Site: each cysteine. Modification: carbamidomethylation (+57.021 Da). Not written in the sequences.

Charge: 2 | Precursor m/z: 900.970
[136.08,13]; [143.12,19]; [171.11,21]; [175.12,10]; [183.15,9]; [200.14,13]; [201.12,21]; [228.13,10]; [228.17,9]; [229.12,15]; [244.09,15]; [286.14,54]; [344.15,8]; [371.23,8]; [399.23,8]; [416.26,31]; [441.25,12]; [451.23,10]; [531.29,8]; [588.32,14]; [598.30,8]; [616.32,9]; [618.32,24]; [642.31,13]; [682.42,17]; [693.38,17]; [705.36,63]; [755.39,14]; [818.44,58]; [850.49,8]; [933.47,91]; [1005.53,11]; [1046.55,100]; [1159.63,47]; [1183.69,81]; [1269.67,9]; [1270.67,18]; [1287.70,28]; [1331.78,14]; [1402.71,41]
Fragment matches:
  175.12 y1 +R
  416.26 y3 +QL
  531.29 y4 +D
  618.32 y5 +S
  705.36 y6 +S
  818.44 y7 +L
  933.47 y8 +D
  1046.55 y9 +L
  1159.63 y10 +L
  1287.70 y11 +Q
  1402.71 y12 +D
  171.11 b2 +GI
  286.14 b3 +D
  399.23 b4 +L
  642.31 b6 +DQ
  755.39 b7 +L
  1270.67 b12
  1269.67 y11-H2O
  143.12 a2
  371.23 a4
  201.12 int. LS
  229.12 int. ID
  244.09 int. DQ
  344.15 int. DLD
Suggested sequence: GIDLDQLLDLSSDQLR
Estimated confidence: secure, 99%
Calculated monoisotopic mass: 1799.9265 Da | Intensity explained: 74% | Bonds covered: 13 of 15 | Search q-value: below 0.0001 | From protein: Uncharacterized protein (FUG_LOCUS431764, A0A2H3FDX7) | Observed mass: 1799.925 Da | Order not shown by the fragments: G1-I2, Q14-L15

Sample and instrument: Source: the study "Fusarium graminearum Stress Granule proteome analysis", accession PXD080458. The sample comes from Fusarium graminearum. The sample: extract: stress granule-enriched fraction. Cleaved with trypsin. Instrument of acquisition: Q Exactive.